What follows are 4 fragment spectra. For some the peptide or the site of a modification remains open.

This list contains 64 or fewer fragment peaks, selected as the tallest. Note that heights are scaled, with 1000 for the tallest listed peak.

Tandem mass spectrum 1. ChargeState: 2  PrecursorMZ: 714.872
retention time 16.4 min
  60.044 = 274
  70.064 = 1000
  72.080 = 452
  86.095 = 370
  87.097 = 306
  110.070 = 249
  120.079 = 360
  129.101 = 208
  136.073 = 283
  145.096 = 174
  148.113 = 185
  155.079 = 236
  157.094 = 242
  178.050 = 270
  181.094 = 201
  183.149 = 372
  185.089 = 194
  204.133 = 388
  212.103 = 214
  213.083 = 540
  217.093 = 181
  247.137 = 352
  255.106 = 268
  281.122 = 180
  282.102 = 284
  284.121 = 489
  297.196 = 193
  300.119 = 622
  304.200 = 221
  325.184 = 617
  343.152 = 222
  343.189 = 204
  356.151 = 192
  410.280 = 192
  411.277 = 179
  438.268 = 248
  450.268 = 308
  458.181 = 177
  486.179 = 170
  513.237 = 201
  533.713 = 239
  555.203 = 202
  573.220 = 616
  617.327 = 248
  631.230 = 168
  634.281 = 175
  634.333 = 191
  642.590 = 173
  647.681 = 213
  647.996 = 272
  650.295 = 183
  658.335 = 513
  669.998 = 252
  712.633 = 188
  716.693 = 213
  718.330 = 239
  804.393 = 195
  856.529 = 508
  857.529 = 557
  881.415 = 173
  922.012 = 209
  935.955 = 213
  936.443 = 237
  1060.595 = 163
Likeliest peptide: SPDASDPPLVFVGK (likely, 70%)
Annotated peaks:
* 204.13 = y2
* 450.27 = y4
* 856.53 = y8
* 185.09 = b2
* 300.12 = b3
* 458.18 = b5
* 573.22 = b6
* 129.10 = y1-H2O
* 282.10 = b3-H2O
* 555.20 = b6-H2O
* 60.04 = a1
* 157.09 = a2
* 284.12 = internal PDA
* 486.18 = internal PDASD
* 70.06 = imm P
* 72.08 = imm V
* 86.10 = imm L/I
* 120.08 = imm F
* 857.53 = y8 isotope

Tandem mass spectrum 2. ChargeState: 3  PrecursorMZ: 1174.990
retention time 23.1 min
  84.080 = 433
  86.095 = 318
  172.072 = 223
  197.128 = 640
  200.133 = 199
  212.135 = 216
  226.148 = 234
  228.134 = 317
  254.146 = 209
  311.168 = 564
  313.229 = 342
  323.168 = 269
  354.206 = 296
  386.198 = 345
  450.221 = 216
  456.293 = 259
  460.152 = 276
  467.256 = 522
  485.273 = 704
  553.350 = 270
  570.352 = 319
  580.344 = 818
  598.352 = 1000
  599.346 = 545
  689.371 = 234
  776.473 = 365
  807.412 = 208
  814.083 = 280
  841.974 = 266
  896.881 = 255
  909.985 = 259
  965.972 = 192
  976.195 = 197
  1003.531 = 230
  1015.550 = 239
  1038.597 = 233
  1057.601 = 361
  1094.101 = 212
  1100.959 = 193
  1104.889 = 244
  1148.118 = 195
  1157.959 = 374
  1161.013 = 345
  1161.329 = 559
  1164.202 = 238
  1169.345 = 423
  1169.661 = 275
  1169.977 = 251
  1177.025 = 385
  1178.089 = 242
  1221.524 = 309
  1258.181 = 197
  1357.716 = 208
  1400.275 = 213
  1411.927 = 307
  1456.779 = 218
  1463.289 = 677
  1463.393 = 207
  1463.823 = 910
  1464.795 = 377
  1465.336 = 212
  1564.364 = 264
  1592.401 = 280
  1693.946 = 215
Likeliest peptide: no confident match

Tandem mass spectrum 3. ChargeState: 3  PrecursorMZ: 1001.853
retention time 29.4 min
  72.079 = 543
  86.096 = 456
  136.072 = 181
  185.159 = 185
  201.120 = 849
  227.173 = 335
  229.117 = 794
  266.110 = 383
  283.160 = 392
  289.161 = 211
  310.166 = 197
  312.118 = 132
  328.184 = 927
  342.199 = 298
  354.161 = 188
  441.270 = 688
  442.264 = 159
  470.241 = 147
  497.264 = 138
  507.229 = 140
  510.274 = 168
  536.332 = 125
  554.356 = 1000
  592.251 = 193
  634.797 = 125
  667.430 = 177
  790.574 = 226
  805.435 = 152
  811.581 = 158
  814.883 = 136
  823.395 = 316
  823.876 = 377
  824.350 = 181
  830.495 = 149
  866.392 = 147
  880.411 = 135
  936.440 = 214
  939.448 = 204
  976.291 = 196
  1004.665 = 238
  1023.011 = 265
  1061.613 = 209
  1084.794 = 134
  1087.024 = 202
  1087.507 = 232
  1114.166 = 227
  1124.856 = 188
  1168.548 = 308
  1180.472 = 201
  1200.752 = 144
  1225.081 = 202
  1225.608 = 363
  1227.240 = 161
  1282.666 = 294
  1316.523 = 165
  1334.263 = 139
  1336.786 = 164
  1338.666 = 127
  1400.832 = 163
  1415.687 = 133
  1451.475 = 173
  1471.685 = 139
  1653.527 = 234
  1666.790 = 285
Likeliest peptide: DLVILLYETALLSSGFSLEDPQ(+0.98)THANR (toss-up, 60%); alternatively DLVILLYETALLSSGFSLEDPQTHANR via the M+1 peak (long shot, 10%)
Annotated peaks under the best match:
* 289.16 = y2
* 497.26 = y4
* 634.80 = y11++
* 823.88 = y15++
* 880.41 = y16++
* 1023.01 = y19++
* 1087.51 = y20++
* 1225.61 = y22++
* 1338.67 = y24++
* 229.12 = b2
* 328.18 = b3
* 441.27 = b4
* 554.36 = b5
* 667.43 = b6
* 830.50 = b7
* 814.88 = y15-H2O++
* 201.12 = a2
* 227.17 = internal IL
* 72.08 = imm V
* 86.10 = imm L/I

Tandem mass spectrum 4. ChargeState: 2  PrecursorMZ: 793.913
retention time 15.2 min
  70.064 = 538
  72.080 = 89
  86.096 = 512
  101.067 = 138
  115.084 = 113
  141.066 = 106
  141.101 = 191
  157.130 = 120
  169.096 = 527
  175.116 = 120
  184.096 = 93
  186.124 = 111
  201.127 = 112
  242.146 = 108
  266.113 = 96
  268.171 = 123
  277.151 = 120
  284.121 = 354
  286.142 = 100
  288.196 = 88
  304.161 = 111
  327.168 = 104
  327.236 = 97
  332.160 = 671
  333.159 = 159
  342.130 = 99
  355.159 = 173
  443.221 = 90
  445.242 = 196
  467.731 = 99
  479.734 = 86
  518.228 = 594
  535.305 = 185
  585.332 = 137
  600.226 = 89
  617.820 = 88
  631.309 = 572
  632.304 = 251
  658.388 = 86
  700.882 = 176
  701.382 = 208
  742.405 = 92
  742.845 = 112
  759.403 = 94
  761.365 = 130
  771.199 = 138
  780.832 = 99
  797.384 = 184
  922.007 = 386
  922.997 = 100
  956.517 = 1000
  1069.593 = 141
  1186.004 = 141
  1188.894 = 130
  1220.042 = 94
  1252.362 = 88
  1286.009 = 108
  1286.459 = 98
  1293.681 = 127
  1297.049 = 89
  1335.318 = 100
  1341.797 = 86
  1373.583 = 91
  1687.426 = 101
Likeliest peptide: ADPAYLPTQQDVLR (likely, 75%)
Annotated peaks:
* 175.12 = y1
* 956.52 = y8
* 1069.59 = y9
* 535.31 = y9++
* 700.88 = y12++
* 284.12 = b3
* 355.16 = b4
* 518.23 = b5
* 631.31 = b6
* 266.11 = b3-H2O
* 327.17 = a4
* 332.16 = internal PAY
* 445.24 = internal PAYL
* 70.06 = imm P
* 72.08 = imm V
* 86.10 = imm L/I
* 701.38 = y12++ isotope

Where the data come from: Derived from Sus scrofa domesticus. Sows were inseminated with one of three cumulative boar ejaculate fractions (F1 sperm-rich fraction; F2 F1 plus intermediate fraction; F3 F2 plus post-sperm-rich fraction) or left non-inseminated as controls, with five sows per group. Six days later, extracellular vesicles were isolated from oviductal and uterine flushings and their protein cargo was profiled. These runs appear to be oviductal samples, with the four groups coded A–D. Digestion: trypsin. Fragmentation used: CID.